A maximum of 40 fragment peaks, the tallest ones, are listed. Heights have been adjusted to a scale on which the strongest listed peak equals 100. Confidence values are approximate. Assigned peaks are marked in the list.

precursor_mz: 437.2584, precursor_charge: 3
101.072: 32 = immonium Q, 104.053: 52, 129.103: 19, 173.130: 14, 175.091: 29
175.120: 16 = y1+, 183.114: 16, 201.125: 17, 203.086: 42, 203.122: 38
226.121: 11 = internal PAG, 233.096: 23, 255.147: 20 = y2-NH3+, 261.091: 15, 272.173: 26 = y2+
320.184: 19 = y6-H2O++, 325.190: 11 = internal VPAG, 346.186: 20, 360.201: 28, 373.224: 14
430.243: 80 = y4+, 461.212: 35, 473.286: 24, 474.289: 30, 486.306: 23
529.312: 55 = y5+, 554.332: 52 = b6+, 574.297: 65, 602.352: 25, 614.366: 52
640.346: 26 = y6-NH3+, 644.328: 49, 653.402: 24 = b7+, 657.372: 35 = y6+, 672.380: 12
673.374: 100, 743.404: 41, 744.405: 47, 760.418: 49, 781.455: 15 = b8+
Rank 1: KTVPAGVQVSAPR
ID confidence: confident
Modifications: none; Elemental formula: C57H100N18O17; Calculated mass: 1308.7514 Da; Precursor mass error: +1.5 ppm; Explained intensity: 32%; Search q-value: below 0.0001; Protein's organism: Acididesulfobacillus acetoxydans
Likely interfering peptide: MAVIDNGR, charge 2, m/z 438.23; its peaks: 203.086 (b2+); 346.186 (y3+); 461.212 (y4+); 574.297 (y5+); 744.405 (y7+)

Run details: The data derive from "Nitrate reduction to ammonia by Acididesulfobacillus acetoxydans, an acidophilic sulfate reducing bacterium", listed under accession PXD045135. This sample is of Acididesulfobacillus acetoxydans origin. The sample: strain: DSM 29876; material: cells; medium: anoxic basal medium with glycerol and yeast extract; time: mid-exponential phase; treatment: sulfate as electron acceptor (20 mM sulfate). enzyme=trypsin. The instrument in this experiment was Orbitrap Exploris 480; ions were fragmented by HCD.